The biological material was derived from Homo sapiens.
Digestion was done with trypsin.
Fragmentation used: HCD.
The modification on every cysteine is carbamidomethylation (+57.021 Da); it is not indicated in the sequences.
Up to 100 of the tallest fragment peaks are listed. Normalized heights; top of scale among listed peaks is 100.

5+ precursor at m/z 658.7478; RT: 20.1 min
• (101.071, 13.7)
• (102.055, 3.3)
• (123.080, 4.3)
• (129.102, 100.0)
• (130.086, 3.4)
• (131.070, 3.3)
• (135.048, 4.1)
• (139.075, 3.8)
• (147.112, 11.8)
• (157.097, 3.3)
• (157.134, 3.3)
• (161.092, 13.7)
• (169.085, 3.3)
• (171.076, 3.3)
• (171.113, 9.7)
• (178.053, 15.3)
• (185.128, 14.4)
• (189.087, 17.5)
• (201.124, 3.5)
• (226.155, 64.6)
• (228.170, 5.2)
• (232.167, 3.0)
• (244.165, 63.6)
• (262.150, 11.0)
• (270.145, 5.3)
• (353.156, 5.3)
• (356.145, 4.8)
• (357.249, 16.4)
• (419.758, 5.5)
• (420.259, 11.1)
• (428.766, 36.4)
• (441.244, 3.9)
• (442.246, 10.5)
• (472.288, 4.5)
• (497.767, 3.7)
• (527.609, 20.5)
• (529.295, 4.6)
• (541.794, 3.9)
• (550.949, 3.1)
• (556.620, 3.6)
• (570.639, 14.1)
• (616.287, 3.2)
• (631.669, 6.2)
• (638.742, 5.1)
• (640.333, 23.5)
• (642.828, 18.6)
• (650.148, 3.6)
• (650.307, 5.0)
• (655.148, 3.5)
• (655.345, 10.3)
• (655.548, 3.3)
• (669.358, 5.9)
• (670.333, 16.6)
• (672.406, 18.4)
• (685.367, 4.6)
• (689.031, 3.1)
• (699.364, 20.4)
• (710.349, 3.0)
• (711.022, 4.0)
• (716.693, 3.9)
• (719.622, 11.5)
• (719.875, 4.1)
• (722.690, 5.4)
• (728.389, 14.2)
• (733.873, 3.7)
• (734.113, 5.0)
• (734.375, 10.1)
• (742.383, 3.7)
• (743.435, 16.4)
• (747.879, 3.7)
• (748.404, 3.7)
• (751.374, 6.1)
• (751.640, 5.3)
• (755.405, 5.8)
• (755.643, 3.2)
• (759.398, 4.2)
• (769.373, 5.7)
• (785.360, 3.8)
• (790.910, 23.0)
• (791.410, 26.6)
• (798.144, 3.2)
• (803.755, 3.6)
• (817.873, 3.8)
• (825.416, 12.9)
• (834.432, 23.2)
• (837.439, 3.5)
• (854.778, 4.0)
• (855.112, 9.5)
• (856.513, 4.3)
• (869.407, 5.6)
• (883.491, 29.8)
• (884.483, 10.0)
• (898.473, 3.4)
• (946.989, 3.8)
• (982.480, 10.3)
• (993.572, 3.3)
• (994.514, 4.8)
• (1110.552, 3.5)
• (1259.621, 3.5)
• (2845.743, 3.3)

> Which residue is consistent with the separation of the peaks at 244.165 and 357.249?
The spacing comes out at 113.084. That corresponds to leucine or isoleucine (L/I), residue mass 113.084.

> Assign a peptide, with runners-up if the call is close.
TSVKPSQPKESDIPKSPEETIQPKEGDIPK
Match confidence: almost certain, 99%

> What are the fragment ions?
y1+: 147.112
y2+: 244.165
y3+: 357.249
y5+: 529.295
y8+: 883.491
y8++: 442.246
y13++: 742.383
y14++: 790.910
y14+++: 527.609
y15++: 834.432
y15+++: 556.620
y16++: 898.473
y17+++: 631.669
y18+++: 669.358
y23+++: 854.778
b2+: 189.087
b7+: 728.389
b10++: 541.794
b12++: 642.828
b13++: 699.364
b16+++: 570.639
y1-H2O+: 129.102
y1-NH3+: 130.086
y2-H2O+: 226.155
y6-H2O+: 640.333
y9-NH3+: 994.514
y9-NH3++: 497.767
y13-NH3++: 733.873
y15-H2O++: 825.416
b2-H2O+: 171.076
b3-H2O+: 270.145
a2+: 161.092
precursor-H2O^5: 655.148
precursor-NH3^5: 655.345
internal VK: 228.170
internal PEE: 356.145
internal KPSQ: 441.244
Imm-Q: 101.071
Imm-E: 102.055
precursor-NH3^5 13C: 655.548
y14++ 13C: 791.410
y23+++ 13C: 855.112

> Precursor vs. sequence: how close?
A theoretical m/z of 658.7491 puts the error at -1.9 ppm.

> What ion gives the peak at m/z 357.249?
m/z 357.249 is y3+: the last 3 residues (IPK), charge 1+.

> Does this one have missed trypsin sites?
Yes; the enzyme missed 3, after K9, K15 and K24.

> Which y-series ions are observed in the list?
y1, y2, y3, y5, y8, y13, y14, y15, y16, y17, y18 and y23.